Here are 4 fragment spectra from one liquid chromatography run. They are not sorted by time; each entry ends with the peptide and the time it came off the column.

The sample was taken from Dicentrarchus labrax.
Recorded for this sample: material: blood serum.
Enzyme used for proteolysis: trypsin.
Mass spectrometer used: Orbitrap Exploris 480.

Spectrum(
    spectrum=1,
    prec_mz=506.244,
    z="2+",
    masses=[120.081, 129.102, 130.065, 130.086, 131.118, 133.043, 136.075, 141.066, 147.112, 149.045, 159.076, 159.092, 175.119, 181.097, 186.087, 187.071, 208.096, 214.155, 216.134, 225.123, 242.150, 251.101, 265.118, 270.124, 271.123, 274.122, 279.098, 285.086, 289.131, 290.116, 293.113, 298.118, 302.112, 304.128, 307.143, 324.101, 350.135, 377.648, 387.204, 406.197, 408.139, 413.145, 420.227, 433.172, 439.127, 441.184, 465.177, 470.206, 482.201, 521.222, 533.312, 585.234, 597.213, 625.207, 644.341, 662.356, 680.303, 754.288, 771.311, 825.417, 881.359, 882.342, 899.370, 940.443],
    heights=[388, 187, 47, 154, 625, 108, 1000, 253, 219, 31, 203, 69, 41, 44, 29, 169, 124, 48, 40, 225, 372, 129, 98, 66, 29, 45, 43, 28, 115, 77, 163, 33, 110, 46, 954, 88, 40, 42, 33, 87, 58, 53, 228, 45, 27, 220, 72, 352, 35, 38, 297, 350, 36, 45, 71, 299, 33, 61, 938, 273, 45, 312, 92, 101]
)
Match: AN(deam)YELLC(cam)K (prob. 99%)
Ions assigned:
- y1-H2O, 129.10
- y1-NH3, 130.09
- Imm-C(cam), 133.04
- Imm-Y, 136.08
- y1, 147.11
- a2, 159.08
- b2, 187.07
- y2-H2O, 289.13
- y2-NH3, 290.12
- y2, 307.14
- b3, 350.14
- internal-LLC(cam), 387.20
- internal-YEL, 406.20
- internal-N(deam)YE, 408.14
- y3, 420.23
- internal-N(deam)YEL, 521.22
- y4, 533.31
- y5-H2O, 644.34
- y5, 662.36
- y6, 825.42
- y7, 940.44
RT (min): 43.1

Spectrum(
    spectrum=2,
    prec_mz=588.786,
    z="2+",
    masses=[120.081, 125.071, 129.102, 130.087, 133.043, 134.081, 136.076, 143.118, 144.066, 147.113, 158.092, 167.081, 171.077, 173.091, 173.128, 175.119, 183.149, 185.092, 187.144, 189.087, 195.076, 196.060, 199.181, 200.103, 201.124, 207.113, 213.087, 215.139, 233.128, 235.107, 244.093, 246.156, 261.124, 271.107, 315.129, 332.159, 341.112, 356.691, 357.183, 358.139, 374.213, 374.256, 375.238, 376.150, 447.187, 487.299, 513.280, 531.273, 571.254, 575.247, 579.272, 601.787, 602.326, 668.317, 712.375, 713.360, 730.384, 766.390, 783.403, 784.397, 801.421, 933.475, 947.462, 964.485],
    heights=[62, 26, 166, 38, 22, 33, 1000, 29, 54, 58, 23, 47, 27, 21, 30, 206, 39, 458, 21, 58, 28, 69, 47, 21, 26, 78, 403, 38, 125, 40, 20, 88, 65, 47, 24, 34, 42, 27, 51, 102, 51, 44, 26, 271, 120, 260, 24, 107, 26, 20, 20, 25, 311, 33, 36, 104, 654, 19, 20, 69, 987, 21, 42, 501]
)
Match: DPYAQDLQAR (prob. 99%)
Ions assigned:
- Imm-Y, 136.08
- y1-NH3, 158.09
- y1, 175.12
- a2, 185.09
- b2-H2O, 195.08
- internal-AQ, 200.10
- internal-YA-CO, 207.11
- b2, 213.09
- internal-PY-CO, 233.13
- internal-YA, 235.11
- internal-QD, 244.09
- y2, 246.16
- internal-PY, 261.12
- internal-AQD, 315.13
- internal-PYA, 332.16
- y6-H2O^2, 356.69
- b3-H2O, 358.14
- y3, 374.21
- b3, 376.15
- b4, 447.19
- y4, 487.30
- y9^2, 531.27
- b5, 575.25
- y5, 602.33
- y6-H2O, 712.38
- y6-NH3, 713.36
- y6, 730.38
- y7-H2O, 783.40
- y7-NH3, 784.40
- y7, 801.42
- y8-NH3, 947.46
- y8, 964.49
RT (min): 42.9

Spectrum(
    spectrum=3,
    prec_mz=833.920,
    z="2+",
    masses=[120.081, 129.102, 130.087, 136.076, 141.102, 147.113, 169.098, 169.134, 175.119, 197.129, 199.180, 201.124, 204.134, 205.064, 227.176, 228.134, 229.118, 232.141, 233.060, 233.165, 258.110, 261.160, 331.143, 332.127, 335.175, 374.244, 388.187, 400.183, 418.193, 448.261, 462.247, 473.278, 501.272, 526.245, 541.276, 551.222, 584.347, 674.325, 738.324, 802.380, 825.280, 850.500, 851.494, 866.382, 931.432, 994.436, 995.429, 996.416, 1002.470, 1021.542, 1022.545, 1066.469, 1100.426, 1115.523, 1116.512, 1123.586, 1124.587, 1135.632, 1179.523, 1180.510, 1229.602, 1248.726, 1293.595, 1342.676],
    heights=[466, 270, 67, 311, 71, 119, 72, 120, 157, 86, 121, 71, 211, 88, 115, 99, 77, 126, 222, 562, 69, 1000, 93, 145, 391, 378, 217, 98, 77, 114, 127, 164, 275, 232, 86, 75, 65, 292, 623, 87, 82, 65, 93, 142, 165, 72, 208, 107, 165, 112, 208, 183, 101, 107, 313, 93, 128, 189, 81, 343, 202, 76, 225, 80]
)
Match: FLILNAQ(deam)QPDGM(ox)FR (prob. 95%)
Ions assigned:
- Imm-F, 120.08
- y1, 175.12
- internal-LI-CO, 199.18
- internal-GM(ox), 205.06
- internal-LI, 227.18
- internal-LN, 228.13
- a2, 233.17
- internal-Q(deam)Q, 258.11
- b2, 261.16
- b3, 374.24
- y4-CH4SO, 462.25
- y4, 526.25
- b5-NH3, 584.35
- y6-CH4SO, 674.33
- y6, 738.32
- y7-CH4SO, 802.38
- y7, 866.38
- y8-CH4SO, 931.43
- y8, 995.43
- y9-CH4SO, 1002.47
- y9, 1066.47
- y10-CH4SO, 1116.51
- b10-H2O, 1123.59
- b10-H2O iso1, 1124.59
- y10, 1180.51
- y11, 1293.60
- y12-CH4SO, 1342.68
RT (min): 75.1

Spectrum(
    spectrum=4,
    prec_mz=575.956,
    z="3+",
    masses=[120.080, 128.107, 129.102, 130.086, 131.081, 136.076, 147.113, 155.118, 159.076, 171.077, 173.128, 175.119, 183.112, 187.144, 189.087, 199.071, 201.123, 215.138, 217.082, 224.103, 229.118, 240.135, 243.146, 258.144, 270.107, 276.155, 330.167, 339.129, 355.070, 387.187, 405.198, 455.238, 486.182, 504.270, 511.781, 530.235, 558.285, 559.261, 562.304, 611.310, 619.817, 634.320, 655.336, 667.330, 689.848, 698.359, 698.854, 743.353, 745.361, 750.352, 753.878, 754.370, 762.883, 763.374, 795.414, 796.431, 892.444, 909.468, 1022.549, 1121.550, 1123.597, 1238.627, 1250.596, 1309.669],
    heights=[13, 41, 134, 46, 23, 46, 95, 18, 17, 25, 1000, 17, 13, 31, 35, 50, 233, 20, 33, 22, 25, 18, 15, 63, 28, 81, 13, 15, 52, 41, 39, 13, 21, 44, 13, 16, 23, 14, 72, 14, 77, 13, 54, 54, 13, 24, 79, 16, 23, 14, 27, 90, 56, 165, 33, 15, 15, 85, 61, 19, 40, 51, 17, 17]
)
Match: TVESAN(deam)TINKYVEEK (prob. 99%)
Ions assigned:
- y1-H2O, 129.10
- y1-NH3, 130.09
- internal-SA-CO, 131.08
- Imm-Y, 136.08
- y1, 147.11
- internal-SA, 159.08
- a2, 173.13
- b2-H2O, 183.11
- internal-TI-CO, 187.14
- internal-ES-CO, 189.09
- internal-ES-H2O, 199.07
- b2, 201.12
- internal-TI, 215.14
- internal-ES, 217.08
- internal-VE, 229.12
- internal-NK, 243.15
- y2-H2O, 258.14
- y2, 276.16
- b3, 330.17
- y3-H2O, 387.19
- y3, 405.20
- y7^2, 455.24
- y4, 504.27
- y8^2, 511.78
- y9^2, 562.30
- y10-NH3^2, 611.31
- y10^2, 619.82
- y11^2, 655.34
- y5, 667.33
- y12-H2O^2, 689.85
- y12^2, 698.85
- y13-H2O^2, 754.37
- y13^2, 763.37
- y7-NH3, 892.44
- y7, 909.47
- y8, 1022.55
- y9, 1123.60
- y10, 1238.63
- y11, 1309.67
RT (min): 36.0